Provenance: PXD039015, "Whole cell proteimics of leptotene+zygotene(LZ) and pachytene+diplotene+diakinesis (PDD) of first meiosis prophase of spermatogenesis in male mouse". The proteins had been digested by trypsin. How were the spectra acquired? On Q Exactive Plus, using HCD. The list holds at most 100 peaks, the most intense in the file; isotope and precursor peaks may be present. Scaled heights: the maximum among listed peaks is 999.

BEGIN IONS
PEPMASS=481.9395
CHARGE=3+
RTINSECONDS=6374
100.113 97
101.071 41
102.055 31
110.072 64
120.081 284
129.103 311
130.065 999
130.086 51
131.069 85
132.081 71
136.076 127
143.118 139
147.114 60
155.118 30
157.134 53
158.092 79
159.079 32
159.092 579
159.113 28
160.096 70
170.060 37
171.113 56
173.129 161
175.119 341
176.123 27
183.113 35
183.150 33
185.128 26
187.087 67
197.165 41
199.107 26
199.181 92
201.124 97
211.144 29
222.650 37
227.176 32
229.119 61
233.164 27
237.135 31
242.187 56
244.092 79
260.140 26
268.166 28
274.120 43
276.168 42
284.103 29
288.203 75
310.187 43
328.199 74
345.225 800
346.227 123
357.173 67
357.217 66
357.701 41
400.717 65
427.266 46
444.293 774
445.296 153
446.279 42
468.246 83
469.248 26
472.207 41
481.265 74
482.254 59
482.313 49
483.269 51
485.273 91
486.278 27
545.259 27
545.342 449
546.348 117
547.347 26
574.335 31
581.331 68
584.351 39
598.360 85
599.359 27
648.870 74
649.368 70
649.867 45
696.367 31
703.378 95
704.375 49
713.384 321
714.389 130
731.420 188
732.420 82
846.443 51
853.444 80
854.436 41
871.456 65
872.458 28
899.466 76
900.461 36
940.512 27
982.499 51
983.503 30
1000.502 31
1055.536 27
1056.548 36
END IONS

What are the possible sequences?
KLDQLDWTVGLR [99%]

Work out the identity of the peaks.
| m/z | ion |
|---|---|
| 175.12 | y(1) +R |
| 288.20 | y(2) +L |
| 345.23 | y(3) +G |
| 444.29 | y(4) +V |
| 222.65 | y(4)(2+) |
| 545.34 | y(5) +T |
| 731.42 | y(6) +W |
| 846.44 | y(7) +D |
| 242.19 | b(2) +KL |
| 357.22 | b(3) +D |
| 485.27 | b(4) +Q |
| 598.36 | b(5) +L |
| 713.38 | b(6) +D |
| 899.47 | b(7) +W |
| 1000.50 | b(8) +T |
| 158.09 | y(1)-NH3 |
| 328.20 | y(3)-NH3 |
| 427.27 | y(4)-NH3 |
| 357.70 | y(6)-NH3(2+) |
| 468.25 | b(4)-NH3 |
| 581.33 | b(5)-NH3 |
| 982.50 | b(8)-H2O |
| 143.12 | GL-CO internal |
| 171.11 | GL internal |
| 173.13 | TV-CO internal |
| 183.11 | TV-H2O internal |
| 201.12 | TV internal |
| 229.12 | LD internal |
| 244.09 | DQ internal |
| 472.21 | DQLD internal |
| 101.07 | immonium Q |
| 159.09 | immonium W |
| 160.10 | immonium W M+1 |
| 176.12 | y(1) M+1 |
| 346.23 | y(3) M+1 |
| 445.30 | y(4) M+1 |
| 469.25 | b(4)-NH3 M+1 |
| 486.28 | b(4) M+1 |
| 546.35 | y(5) M+1 |
| 547.35 | y(5) M+2 |
| 599.36 | b(5) M+1 |
| 714.39 | b(6) M+1 |
| 732.42 | y(6) M+1 |
| 983.50 | b(8)-H2O M+1 |

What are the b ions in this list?
b2, b3, b4, b5, b6, b7 and b8.

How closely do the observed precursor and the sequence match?
Theoretical m/z = 481.9367, thus error = +5.9 ppm.

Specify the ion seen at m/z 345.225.
m/z 345.225 is due to y(3), that is, the last 3 residues (GLR), charge 1+.

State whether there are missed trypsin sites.
Yes, 1; the enzyme did not cut after K1.